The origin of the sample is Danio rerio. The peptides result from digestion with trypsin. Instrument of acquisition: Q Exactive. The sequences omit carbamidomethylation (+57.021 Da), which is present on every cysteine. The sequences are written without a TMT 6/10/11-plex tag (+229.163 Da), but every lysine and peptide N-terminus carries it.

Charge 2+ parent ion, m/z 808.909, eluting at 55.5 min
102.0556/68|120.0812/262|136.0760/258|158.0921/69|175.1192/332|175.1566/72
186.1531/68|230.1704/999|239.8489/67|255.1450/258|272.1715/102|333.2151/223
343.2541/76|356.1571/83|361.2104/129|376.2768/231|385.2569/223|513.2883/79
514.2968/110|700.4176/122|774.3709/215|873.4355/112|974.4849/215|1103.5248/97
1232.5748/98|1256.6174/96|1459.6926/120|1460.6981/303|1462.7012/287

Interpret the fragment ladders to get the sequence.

The precursor's neutral mass is 1615.803 Da, given m/z 808.909 and charge 2+.

y ladder as read from the C-terminus, with water plus a proton (19.018) as the base:
y1 175.1192: +156.1014 = R
y2 272.1715: +97.0523 = P
y3 385.2569: +113.0854 = L/I
y4 514.2968: +129.0399 = E
y? 1256.6174: +742.3206 = a stretch of undetermined residues
From the last y ion to the intact peptide (MH+): 360.19 = M with the terminal +229.16

b ladder (N-terminus first), start = proton (1.007):
b1 361.2104: +360.2031 = M with the terminal +229.16
b? 774.3709: +413.1605 = a stretch of undetermined residues
b? 873.4355: +99.0646 = V
b? 974.4849: +101.0494 = T
b? 1103.5248: +129.0399 = E
b? 1232.5748: +129.0500 = E
MH+ - H2O - last b ion: 366.23 = a stretch of undetermined residues

What the steps support is M[413.1605 Da]VTEELPR; they leave the rest open. L is written for L/I.

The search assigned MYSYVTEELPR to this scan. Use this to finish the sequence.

413.1605: YSY, 413.159 by calculation
The whole peptide comes to 1615.812 Da, against 1615.803 measured.

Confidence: almost certain, 99%
Fragment annotation: intact tag (230.1704) | y1 (175.1192) | y2-NH3 (255.1450) | Y immonium (136.0760) | y3 (385.2569) | a1 (333.2151) | b6 (974.4849) | b4 (774.3709) | b1 (361.2104) | b5 (873.4355) | y4 (514.2968) | y2 (272.1715) | b8 (1232.5748) | b7 (1103.5248) | y10 (1256.6174) | y1-NH3 (158.0921) | E immonium (102.0556)